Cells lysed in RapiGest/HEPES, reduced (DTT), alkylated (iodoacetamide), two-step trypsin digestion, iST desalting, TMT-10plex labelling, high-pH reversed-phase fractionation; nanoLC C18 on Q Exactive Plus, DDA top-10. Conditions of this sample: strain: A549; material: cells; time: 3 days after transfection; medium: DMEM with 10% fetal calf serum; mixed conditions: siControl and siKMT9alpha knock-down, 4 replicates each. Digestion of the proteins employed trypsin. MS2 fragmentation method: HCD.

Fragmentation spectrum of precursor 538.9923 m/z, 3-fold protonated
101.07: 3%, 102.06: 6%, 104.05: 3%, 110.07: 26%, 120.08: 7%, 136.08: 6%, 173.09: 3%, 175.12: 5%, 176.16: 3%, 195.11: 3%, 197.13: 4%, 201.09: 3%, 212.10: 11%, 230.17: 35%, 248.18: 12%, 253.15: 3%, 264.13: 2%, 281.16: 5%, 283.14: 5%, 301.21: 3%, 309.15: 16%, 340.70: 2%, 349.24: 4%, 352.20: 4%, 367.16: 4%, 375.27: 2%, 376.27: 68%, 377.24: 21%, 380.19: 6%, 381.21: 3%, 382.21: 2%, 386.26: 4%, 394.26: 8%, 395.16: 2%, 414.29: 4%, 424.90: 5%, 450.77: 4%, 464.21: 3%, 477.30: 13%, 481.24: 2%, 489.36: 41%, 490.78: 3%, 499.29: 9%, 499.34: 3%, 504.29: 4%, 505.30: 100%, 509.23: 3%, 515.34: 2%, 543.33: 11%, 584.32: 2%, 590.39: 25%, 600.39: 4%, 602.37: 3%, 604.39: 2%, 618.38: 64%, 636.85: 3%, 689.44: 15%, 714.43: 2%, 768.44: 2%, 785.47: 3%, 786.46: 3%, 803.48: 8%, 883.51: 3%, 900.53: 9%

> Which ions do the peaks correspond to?
376.27 = y1, 489.36 = y2, 689.44 = y4, 803.48 = y5, 900.53 = y6, 450.77 = y6²⁺, 499.29 = y7²⁺, 377.24 = b1, 505.30 = b2, 618.38 = b3, 600.39 = y3-H2O, 785.47 = y5-H2O, 786.46 = y5-NH3, 883.51 = y6-NH3, 490.78 = y7-NH3²⁺, 349.24 = a1, 477.30 = a2, 590.39 = a3, 173.09 = int(AE-CO), 195.11 = int(PP), 201.09 = int(AE), 212.10 = int(PN), 283.14 = int(PNA), 309.15 = int(PPN), 380.19 = int(PPNA), 509.23 = int(PPNAE), 101.07 = imm(Q), 102.06 = imm(E), 120.08 = imm(F), 230.17 = intact tag

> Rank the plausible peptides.
(tmt)-FQIPPNAELK(tmt) [firm, 99%]

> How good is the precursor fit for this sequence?
m/z calculated: 538.9922. Resulting error: +0.2 ppm.

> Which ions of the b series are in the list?
b1, b2 and b3.

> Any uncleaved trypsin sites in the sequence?
Zero.

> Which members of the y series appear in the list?
y1, y2, y4, y5, y6 and y7.